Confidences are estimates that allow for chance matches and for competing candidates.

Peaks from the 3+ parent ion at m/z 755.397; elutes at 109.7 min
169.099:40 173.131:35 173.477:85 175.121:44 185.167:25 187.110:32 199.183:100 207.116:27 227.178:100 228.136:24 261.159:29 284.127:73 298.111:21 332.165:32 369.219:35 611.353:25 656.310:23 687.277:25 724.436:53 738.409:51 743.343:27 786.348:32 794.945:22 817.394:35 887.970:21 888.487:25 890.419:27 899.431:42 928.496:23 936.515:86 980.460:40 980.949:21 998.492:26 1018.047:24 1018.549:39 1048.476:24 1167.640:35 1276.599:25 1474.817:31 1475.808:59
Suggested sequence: LVPDM[+15.9949]TPEVVSEQVISYLTK (prob. 60%)
Neutral mass: 2263.169 Da
Assigned peaks:
724.436: y6
1167.640: y10
899.431: b8
998.492: b9
980.460: b9-H2O
185.167: a2

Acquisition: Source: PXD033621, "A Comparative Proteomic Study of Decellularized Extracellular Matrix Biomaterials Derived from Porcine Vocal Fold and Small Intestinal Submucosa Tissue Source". Origin (species): Sus scrofa. The sample: material: small intestinal submucosa; treatment: decellularized (commercial). Digestion enzyme: trypsin. For these measurements the instrument was Orbitrap Fusion.